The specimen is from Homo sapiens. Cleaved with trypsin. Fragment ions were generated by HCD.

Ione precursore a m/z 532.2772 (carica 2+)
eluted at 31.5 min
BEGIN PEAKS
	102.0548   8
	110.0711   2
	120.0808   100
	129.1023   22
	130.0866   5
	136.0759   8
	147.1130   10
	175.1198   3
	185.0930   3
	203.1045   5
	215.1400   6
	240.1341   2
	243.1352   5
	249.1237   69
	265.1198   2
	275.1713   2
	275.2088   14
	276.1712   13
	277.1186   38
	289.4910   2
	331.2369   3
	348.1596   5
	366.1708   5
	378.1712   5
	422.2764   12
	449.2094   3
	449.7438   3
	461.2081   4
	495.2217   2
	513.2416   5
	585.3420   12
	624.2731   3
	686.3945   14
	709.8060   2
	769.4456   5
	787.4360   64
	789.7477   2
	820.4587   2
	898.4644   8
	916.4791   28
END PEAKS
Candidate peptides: {"FETTYFKK": "very strong, 99%"}
Modified residues: none
Chemical formula: C52H74N10O14
Monoisotopic mass: 1062.5386 Da
Source protein: Acetyl-coenzyme A synthetase, cytoplasmic (ACSS2, Q9NR19)
Position in protein: 536-543
Species: Homo sapiens
Observed mass: 1062.540 Da
Residues whose order the peaks leave open: none
Fragment matches:
BEGIN PEAKS
	102.0548   8 (E immonium)
	110.0711   2 (none)
	120.0808   100 (F immonium)
	129.1023   22 (y1-H2O)
	130.0866   5 (y1-NH3)
	136.0759   8 (Y immonium)
	147.1130   10 (y1)
	175.1198   3 (none)
	185.0930   3 (int TT-H2O)
	203.1045   5 (int TT)
	215.1400   6 (none)
	240.1341   2 (none)
	243.1352   5 (none)
	249.1237   69 (a2)
	265.1198   2 (int TY)
	275.1713   2 (none)
	275.2088   14 (y2)
	276.1712   13 (int FK)
	277.1186   38 (b2)
	289.4910   2 (none)
	331.2369   3 (none)
	348.1596   5 (none)
	366.1708   5 (none)
	378.1712   5 (b3)
	422.2764   12 (y3)
	449.2094   3 (none)
	449.7438   3 (none)
	461.2081   4 (b4-H2O)
	495.2217   2 (none)
	513.2416   5 (none)
	585.3420   12 (y4)
	624.2731   3 (b5-H2O)
	686.3945   14 (y5)
	709.8060   2 (none)
	769.4456   5 (none)
	787.4360   64 (y6)
	789.7477   2 (none)
	820.4587   2 (none)
	898.4644   8 (y7-H2O)
	916.4791   28 (y7)
END PEAKS